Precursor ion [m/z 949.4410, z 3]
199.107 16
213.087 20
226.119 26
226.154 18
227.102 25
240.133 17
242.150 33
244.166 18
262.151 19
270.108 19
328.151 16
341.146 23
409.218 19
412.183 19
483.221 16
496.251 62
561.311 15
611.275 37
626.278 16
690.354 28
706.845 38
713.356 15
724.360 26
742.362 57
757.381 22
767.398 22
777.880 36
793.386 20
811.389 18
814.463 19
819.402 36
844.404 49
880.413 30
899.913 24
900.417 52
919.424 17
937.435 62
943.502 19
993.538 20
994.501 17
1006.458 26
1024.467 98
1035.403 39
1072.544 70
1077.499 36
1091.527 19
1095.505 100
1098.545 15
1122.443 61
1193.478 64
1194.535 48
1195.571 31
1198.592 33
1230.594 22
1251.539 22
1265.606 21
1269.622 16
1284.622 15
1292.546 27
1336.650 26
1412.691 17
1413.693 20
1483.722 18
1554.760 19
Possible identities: {"GPVPQHVVEEPDGAAAVASGSS[Phospho]LDSFSR": "55%", "GPVPQHVVEEPDGAAAVASGS[Phospho]SLDSFSR": "45%"}
The doubt is over which residue is modified.
Species: Macaca mulatta | Observed mass: 2845.301 Da
Labelled peaks (first sequence):
199.107 16 int. EP-CO
213.087 20 int. PD
226.119 26 int. PQ
226.154 18 a3+
227.102 25 int. EP
240.133 17 ?
242.150 33 int. AAV
244.166 18 ?
262.151 19 y2+
270.108 19 int. PDG
328.151 16 ?
341.146 23 int. PDGA
409.218 19 y3+
412.183 19 int. PDGAA
483.221 16 int. PDGAAA
496.251 62 y4+
561.311 15 int. PQHVV
611.275 37 y5+
626.278 16 ?
690.354 28 int. PQHVVE
706.845 38 b14++
713.356 15 ?
724.360 26 y6+
742.362 57 b15++
757.381 22 ?
767.398 22 ?
777.880 36 b16++
793.386 20 y7-H3PO4+
811.389 18 ?
814.463 19 b8+
819.402 36 ?
844.404 49 ?
880.413 30 y8-H3PO4+
899.913 24 ?
900.417 52 ?
919.424 17 ?
937.435 62 y9-H3PO4+
943.502 19 b9+
993.538 20 ?
994.501 17 ?
1006.458 26 ?
1024.467 98 y10-H3PO4+
1035.403 39 y9+
1072.544 70 b10+
1077.499 36 ?
1091.527 19 ?
1095.505 100 y11-H3PO4+
1098.545 15 ?
1122.443 61 y10+
1193.478 64 y11+
1194.535 48 ?
1195.571 31 ?
1198.592 33 ?
1230.594 22 ?
1251.539 22 ?
1265.606 21 y13-H3PO4+
1269.622 16 ?
1284.622 15 b12+
1292.546 27 y12+
1336.650 26 y14-H3PO4+
1412.691 17 b14+
1413.693 20 b14+ iso1
1483.722 18 b15+
1554.760 19 b16+

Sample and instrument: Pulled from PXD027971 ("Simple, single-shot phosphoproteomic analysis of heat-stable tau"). The study's record names Macaca mulatta and Rattus norvegicus. The digesting enzyme was trypsin. The experiment used Q Exactive as its mass spectrometer.